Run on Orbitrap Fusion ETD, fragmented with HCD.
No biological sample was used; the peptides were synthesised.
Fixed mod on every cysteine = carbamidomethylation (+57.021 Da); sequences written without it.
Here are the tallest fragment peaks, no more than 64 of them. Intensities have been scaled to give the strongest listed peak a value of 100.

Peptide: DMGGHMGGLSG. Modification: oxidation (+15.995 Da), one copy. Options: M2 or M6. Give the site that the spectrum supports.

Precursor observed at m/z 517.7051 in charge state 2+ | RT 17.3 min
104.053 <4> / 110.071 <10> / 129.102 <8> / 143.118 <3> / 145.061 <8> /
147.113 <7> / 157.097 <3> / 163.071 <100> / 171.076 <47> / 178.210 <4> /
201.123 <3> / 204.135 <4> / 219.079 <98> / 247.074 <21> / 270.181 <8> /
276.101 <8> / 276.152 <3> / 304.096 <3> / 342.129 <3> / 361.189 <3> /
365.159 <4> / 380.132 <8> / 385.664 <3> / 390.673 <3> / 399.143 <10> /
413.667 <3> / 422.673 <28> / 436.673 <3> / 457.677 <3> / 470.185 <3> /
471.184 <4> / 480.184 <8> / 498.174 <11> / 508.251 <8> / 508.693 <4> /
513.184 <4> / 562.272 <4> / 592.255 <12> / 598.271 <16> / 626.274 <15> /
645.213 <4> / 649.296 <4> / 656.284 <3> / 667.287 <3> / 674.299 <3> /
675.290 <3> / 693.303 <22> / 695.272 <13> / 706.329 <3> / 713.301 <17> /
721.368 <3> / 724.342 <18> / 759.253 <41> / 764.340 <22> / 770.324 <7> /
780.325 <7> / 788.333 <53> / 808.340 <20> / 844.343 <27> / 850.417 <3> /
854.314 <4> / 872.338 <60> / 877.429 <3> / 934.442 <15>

M6 fits b2 at 247.074, b5 at 498.174 and y9 at 788.333; the alternative, M2, fails to. The site is M6: DMGGHM[Oxidation]GGLSG.

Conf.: very strong
Fragment ions:
m/z 163.071: y2
m/z 276.152: y3
m/z 788.333: y9
m/z 247.074: b2
m/z 304.096: b3
m/z 498.174: b5
m/z 645.213: b6
m/z 759.253: b8
m/z 380.132: b8++
m/z 872.338: b9
m/z 436.673: b9++
m/z 480.184: b10++
m/z 145.061: y2-H2O
m/z 656.284: y7-H2O
m/z 713.301: y8-H2O
m/z 724.342: y9-CH4SO
m/z 770.324: y9-H2O
m/z 385.664: y9-H2O++
m/z 808.340: b9-CH4SO
m/z 471.184: b10-H2O++
m/z 219.079: a2
m/z 276.101: a3
m/z 470.185: a5
m/z 844.343: a9
m/z 201.123: internal LS
m/z 399.143: internal GGHM[Oxidation]
m/z 104.053: imm M
m/z 110.071: imm H